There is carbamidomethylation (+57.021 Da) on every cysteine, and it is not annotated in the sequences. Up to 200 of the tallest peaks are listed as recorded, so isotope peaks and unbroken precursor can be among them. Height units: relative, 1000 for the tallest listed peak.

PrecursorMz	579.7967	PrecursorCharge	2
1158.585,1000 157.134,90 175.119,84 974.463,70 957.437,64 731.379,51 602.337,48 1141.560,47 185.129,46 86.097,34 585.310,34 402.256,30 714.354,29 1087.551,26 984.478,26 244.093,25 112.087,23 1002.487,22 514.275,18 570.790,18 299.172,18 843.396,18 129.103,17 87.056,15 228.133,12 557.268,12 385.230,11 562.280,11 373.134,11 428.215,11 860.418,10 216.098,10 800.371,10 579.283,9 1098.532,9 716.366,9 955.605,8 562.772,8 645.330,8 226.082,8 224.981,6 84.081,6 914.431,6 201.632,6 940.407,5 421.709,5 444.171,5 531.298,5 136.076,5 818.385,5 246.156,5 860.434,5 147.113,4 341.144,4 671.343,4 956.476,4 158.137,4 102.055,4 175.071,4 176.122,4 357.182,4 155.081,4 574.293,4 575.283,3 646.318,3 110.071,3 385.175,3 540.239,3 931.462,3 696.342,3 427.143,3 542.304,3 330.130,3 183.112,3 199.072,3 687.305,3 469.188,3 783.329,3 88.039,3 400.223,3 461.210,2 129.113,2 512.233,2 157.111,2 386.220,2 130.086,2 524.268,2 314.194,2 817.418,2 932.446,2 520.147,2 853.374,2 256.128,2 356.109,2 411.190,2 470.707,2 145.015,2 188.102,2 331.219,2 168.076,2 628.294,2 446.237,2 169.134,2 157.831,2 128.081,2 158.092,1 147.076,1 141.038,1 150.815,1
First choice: ALNEEAEARR, probability 99%
Formula: C46H79N17O18 | Protein: Large ribosomal subunit protein eL19A (RPL19A, P0CX82) | Organism: Saccharomyces cerevisiae
Identified fragments:
mz,ion
175.119,y1
331.219,y2
402.256,y3
531.298,y4
602.337,y5
731.379,y6
860.418,y7
974.463,y8
1087.551,y9
185.129,b2
299.172,b3
428.215,b4
628.294,b6
984.478,b9
158.092,y1-NH3
314.194,y2-NH3
385.230,y3-NH3
514.275,y4-NH3
585.310,y5-NH3
714.354,y6-NH3
843.396,y7-NH3
421.709,y7-H2O++
957.437,y8-NH3
411.190,b4-NH3
157.134,a2
956.476,a9
570.790,parent-H2O++
1158.585,parent
330.130,internal EEA
373.134,internal NEE
444.171,internal NEEA
86.097,L/I immonium
87.056,N immonium
102.055,E immonium
112.087,R-NH3 immonium
129.113,R immonium
158.137,a2 isotope
176.122,y1 isotope

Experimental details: Organisms in this study: Chlamydomonas reinhardtii and Saccharomyces cerevisiae. Peptides were produced with trypsin as the protease. Spectra from Q Exactive HF. Peaks come from MaxQuant's processed lists, in which most multiply charged fragments are given as 1+.